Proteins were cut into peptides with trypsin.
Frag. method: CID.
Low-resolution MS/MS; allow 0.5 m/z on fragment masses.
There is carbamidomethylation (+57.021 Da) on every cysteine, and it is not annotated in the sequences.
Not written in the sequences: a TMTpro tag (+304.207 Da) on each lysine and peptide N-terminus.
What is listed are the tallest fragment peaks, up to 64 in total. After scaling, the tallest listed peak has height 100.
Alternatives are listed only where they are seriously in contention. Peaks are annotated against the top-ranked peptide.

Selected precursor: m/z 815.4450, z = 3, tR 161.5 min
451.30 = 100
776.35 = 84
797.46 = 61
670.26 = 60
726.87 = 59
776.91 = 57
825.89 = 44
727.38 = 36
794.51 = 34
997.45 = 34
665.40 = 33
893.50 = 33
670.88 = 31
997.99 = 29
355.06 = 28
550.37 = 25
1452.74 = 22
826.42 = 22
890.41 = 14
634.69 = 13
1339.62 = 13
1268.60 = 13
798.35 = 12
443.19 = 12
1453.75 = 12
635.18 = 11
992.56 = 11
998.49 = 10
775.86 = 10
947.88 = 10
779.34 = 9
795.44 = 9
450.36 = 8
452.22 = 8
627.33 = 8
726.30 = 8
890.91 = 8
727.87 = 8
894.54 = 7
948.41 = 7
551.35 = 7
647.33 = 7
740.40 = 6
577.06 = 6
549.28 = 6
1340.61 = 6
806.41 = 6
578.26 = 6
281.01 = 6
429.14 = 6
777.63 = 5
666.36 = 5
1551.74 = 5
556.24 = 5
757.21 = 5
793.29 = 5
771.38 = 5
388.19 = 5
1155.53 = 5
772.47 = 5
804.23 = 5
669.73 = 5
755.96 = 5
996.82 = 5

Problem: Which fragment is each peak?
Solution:
451.30	y1
550.37	y2
665.40	y3
794.51	y4
893.50	y5
992.56	y6
1155.53	b7
1268.60	b8
634.69	b8^2
1339.62	b9
670.26	b9^2
1452.74	b10
726.87	b10^2
1551.74	b11
776.35	b11^2
825.89	b12^2
890.41	b13^2
947.88	b14^2
997.45	b15^2
647.33	y3-H2O
452.22	y1 13C
551.35	y2 13C
666.36	y3 13C
795.44	y4 13C
894.54	y5 13C
1340.61	b9 13C
1453.75	b10 13C

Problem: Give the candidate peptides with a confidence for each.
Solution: LEGEFCDIAIVVEDVK (secure)

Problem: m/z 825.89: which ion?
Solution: m/z 825.89 represents b12^2, namely the first 12 residues (LEGEFCDIAIVV), charge 2+.

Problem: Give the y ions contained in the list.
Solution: y1, y2, y3, y4, y5 and y6.

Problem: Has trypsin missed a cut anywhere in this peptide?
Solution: Missed sites: 0.